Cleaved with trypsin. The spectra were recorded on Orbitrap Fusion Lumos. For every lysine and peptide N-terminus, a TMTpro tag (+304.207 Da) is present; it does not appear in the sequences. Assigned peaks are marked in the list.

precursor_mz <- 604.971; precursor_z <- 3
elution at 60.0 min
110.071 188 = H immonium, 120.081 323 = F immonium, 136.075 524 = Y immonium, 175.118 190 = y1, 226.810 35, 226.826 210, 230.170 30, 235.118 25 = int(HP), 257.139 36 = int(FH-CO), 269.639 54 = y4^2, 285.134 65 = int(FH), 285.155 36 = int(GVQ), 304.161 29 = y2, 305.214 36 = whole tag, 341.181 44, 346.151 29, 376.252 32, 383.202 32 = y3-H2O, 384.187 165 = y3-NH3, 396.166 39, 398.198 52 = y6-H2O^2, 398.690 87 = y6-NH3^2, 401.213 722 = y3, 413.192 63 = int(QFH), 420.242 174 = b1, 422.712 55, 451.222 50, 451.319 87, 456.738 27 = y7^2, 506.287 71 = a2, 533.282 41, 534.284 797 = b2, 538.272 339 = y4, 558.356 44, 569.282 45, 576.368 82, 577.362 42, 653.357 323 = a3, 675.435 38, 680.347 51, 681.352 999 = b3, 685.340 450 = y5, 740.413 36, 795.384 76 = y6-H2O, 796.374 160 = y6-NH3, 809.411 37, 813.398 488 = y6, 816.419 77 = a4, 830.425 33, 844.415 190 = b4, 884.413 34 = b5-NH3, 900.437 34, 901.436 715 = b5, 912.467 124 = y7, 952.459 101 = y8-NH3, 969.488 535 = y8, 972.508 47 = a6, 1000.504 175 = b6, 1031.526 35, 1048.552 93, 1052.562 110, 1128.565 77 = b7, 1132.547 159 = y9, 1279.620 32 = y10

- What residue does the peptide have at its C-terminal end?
  Arginine, R.

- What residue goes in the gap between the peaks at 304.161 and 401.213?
  Observed 97.052, residue mass 97.053, matched to proline (P).

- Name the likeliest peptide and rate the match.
  DNFYGVQFHPER (prob. 99%)